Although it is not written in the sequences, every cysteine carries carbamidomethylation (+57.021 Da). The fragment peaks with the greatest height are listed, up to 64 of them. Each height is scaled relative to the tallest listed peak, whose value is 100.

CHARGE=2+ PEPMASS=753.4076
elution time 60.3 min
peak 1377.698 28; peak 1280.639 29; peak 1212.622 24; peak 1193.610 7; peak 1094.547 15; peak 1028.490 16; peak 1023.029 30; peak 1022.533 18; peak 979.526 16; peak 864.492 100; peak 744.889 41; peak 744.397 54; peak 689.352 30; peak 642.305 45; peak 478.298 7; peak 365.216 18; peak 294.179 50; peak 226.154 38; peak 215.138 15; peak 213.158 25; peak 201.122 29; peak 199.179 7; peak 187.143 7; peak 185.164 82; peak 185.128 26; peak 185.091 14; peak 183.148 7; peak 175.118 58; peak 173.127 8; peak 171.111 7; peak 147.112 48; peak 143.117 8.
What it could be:
1. KPSVDDPFAALAFK - almost certain, 99%
Modified residues: none
Elemental formula: C71H108N16O20
Calculated mass: 1504.7926 Da
Error: +5.4 ppm
Matched intensity: 67%
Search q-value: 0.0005
Precursor neutral mass: 1504.801 Da
Matched peaks:
peak 1377.698 28 <y13>; peak 1280.639 29 <y12>; peak 1212.622 24 <b12>; peak 1193.610 7 <y11>; peak 1094.547 15 <y10>; peak 1028.490 16 <b10>; peak 1023.029 30 <unknown>; peak 1022.533 18 <unknown>; peak 979.526 16 <y9>; peak 864.492 100 <y8>; peak 744.889 41 <precursor-NH3²⁺>; peak 744.397 54 <precursor-H2O²⁺>; peak 689.352 30 <y13²⁺>; peak 642.305 45 <b6>; peak 478.298 7 <y4>; peak 365.216 18 <y3>; peak 294.179 50 <y2>; peak 226.154 38 <b2>; peak 215.138 15 <unknown>; peak 213.158 25 <unknown>; peak 201.122 29 <unknown>; peak 199.179 7 <unknown>; peak 187.143 7 <unknown>; peak 185.164 82 <unknown>; peak 185.128 26 <int(AL)>; peak 185.091 14 <int(PS)>; peak 183.148 7 <unknown>; peak 175.118 58 <unknown>; peak 173.127 8 <unknown>; peak 171.111 7 <unknown>; peak 147.112 48 <y1>; peak 143.117 8 <unknown>.

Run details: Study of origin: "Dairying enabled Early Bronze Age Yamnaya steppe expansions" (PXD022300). Ancient dental calculus from individuals of the western Eurasian steppe, from the Eneolithic to the Late Bronze Age, was analysed by shotgun palaeoproteomics. The aim was to detect dietary milk proteins and their animal source, and to test whether dairying began at the start of the Early Bronze Age. Each run is one individual's calculus extract. Experimental condition: organism: Homo sapiens; material: dental calculus (ancient). Enzyme: trypsin. Instrument of acquisition: Q Exactive HF.